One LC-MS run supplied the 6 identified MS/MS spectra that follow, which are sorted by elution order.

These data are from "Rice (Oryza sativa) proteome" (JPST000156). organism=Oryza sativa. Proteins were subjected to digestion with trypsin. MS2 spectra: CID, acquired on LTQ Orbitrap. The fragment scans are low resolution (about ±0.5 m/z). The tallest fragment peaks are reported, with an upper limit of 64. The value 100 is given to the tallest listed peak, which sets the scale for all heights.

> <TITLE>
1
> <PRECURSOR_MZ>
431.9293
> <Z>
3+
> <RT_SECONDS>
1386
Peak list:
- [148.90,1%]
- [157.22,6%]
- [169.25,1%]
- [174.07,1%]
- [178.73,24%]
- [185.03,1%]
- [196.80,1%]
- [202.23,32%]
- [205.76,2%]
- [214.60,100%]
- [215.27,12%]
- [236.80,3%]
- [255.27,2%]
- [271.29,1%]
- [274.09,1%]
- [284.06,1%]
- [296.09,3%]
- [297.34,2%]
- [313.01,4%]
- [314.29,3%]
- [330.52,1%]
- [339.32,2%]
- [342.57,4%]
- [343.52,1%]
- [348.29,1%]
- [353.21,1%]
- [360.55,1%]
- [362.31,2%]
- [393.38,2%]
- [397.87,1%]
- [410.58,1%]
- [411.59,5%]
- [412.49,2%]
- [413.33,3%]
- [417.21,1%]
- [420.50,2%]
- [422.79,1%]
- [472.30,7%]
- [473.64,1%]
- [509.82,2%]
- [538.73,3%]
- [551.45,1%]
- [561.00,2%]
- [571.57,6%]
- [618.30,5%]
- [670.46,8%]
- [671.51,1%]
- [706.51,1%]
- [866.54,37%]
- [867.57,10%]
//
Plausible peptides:
1. RRDPVVVPVTR (confidence 98%)
Labelled peaks: {"214.60": "b3²⁺", "236.80": "y4²⁺", "362.31": "b6²⁺", "472.30": "y4", "509.82": "b9²⁺", "670.46": "y6", "671.51": "y6 isotope", "866.54": "y8", "867.57": "y8 isotope"}

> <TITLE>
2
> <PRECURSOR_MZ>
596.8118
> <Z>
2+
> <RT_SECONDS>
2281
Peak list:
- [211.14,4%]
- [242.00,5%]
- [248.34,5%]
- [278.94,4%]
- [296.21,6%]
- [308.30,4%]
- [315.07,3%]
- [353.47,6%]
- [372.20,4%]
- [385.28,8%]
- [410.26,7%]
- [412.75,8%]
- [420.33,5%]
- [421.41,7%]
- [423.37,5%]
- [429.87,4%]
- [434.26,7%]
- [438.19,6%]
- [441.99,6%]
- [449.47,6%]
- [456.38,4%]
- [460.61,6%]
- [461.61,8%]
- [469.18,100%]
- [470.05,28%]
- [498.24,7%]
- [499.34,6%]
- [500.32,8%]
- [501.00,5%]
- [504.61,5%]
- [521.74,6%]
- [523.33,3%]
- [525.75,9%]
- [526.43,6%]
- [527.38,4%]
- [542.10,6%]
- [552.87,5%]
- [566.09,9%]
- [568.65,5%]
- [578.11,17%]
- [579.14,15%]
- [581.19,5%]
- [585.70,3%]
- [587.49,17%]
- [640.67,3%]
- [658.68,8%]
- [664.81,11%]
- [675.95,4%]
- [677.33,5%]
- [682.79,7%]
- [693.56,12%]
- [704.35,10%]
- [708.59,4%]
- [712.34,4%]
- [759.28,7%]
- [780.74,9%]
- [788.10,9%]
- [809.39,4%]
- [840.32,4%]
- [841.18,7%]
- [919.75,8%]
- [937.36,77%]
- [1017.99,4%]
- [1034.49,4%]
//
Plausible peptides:
1. AALPFSATC[Carbamidomethyl]VR (confidence 99%)
Labelled peaks: {"353.47": "b4", "434.26": "y3", "469.18": "y8²⁺", "500.32": "b5", "525.75": "y9²⁺", "587.49": "b6", "658.68": "b7", "693.56": "y6", "919.75": "b9", "937.36": "y8"}

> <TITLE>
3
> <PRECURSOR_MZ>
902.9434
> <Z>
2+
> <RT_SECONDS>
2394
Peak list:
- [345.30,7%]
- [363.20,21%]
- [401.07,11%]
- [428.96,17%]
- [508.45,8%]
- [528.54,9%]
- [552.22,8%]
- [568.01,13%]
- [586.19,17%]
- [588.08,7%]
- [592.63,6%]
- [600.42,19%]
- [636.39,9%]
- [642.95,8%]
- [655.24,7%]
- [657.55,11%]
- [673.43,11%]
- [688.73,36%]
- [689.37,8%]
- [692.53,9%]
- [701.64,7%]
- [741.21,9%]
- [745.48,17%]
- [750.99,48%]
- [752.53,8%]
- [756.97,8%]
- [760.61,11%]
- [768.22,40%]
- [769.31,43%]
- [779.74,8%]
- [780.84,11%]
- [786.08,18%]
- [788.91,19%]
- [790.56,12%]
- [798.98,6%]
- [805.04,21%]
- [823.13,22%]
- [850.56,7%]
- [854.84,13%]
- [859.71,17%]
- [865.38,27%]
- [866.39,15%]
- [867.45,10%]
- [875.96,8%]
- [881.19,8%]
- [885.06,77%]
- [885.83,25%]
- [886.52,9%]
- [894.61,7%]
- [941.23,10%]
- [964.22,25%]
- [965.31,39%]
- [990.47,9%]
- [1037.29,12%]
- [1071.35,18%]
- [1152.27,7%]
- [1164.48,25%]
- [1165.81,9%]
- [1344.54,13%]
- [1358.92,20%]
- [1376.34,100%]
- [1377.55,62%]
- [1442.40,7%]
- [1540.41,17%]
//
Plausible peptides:
1. EVSLPDTVVDNSSVDTK (confidence 99%)
Labelled peaks: {"363.20": "y3", "401.07": "a4", "428.96": "b4", "636.39": "y6", "688.73": "y13²⁺", "745.48": "y14²⁺", "779.74": "y15-H2O²⁺", "788.91": "y15²⁺", "823.13": "b8-H2O", "865.38": "y8", "866.39": "y8 isotope", "894.61": "precursor-NH3²⁺", "964.22": "y9", "1037.29": "b10-H2O", "1152.27": "b11-NH3", "1164.48": "y11", "1376.34": "y13", "1442.40": "b14", "1540.41": "b15-NH3"}

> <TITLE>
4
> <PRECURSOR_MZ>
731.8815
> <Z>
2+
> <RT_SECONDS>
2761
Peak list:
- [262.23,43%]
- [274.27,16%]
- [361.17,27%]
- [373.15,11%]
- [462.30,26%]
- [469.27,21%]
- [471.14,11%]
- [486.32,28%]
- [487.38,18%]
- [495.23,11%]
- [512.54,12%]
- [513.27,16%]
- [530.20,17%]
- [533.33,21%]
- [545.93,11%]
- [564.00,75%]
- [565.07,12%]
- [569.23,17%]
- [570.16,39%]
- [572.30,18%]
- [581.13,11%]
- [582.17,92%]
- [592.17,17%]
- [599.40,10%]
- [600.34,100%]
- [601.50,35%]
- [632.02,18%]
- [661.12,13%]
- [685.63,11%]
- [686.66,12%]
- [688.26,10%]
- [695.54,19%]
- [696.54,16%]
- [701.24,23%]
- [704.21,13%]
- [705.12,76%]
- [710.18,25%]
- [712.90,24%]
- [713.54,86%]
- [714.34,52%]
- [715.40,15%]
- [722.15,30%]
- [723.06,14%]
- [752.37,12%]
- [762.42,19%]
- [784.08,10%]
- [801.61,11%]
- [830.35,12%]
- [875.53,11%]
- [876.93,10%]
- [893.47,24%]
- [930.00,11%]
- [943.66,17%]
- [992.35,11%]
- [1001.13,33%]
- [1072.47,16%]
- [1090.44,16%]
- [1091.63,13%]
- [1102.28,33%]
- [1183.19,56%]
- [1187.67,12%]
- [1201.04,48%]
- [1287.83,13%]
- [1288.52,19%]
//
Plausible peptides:
1. DIELVMTQATVSR (confidence 99%)
Labelled peaks: {"262.23": "y2", "361.17": "y3", "462.30": "y4", "471.14": "b4", "533.33": "y5", "570.16": "b5", "701.24": "b6", "762.42": "y7", "893.47": "y8", "992.35": "y9", "1102.28": "b10", "1288.52": "b12"}

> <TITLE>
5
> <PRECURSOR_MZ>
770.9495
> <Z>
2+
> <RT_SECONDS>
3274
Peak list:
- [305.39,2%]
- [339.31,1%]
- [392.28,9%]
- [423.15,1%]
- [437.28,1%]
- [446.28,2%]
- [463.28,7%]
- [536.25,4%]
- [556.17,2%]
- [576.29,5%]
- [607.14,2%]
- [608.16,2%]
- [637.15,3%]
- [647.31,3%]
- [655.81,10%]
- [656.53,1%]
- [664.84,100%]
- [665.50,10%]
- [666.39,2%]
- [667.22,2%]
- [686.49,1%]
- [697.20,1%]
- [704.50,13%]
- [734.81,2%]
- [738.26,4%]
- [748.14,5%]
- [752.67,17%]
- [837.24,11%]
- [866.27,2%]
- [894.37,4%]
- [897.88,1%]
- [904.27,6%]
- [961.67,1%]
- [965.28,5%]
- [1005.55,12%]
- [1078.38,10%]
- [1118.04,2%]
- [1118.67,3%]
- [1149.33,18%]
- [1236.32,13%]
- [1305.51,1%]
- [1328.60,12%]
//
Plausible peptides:
1. LVPLLTEAGAIASSAK (confidence 99%)
Labelled peaks: {"392.28": "y4", "463.28": "y5", "536.25": "b5", "576.29": "y6", "637.15": "b6", "647.31": "y7", "655.81": "y14-H2O²⁺", "664.84": "y14²⁺", "704.50": "y8", "738.26": "a7", "748.14": "b7-H2O", "837.24": "b8", "866.27": "a9", "894.37": "b9", "904.27": "y10", "965.28": "b10", "1005.55": "y11", "1078.38": "b11", "1118.67": "y12", "1149.33": "b12", "1236.32": "b13", "1328.60": "y14"}

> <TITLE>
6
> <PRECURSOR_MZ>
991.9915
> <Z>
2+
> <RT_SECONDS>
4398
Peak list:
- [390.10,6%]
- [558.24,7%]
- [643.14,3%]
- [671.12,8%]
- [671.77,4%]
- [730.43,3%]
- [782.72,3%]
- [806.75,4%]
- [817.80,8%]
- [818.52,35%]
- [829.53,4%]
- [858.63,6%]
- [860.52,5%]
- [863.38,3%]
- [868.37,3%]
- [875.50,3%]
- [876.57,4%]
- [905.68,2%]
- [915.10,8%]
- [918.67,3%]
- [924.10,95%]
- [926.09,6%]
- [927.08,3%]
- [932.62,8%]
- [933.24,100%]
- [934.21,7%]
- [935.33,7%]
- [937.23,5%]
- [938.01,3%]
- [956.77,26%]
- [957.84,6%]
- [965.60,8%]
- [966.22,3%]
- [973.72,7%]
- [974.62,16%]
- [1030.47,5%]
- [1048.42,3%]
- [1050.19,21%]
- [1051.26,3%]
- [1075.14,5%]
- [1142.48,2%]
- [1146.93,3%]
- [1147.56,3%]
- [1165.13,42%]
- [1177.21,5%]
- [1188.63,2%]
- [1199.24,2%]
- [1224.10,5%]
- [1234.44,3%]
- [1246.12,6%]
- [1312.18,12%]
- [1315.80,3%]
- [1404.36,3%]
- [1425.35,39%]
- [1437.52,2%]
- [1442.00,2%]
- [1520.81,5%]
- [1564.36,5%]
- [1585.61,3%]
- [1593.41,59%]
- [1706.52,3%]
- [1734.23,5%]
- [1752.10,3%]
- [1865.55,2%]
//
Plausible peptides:
1. YLLPALFDPDTSAC[Carbamidomethyl]STLV (confidence 99%)
Labelled peaks: {"390.10": "b3", "558.24": "b5", "643.14": "a6", "671.12": "b6", "818.52": "b7", "915.10": "b8-H2O", "933.24": "b8", "934.21": "b8 isotope", "1030.47": "b9", "1050.19": "y10", "1051.26": "y10 isotope", "1165.13": "y11", "1312.18": "y12", "1404.36": "b13", "1425.35": "y13", "1564.36": "b14", "1593.41": "y15", "1706.52": "y16", "1865.55": "b17"}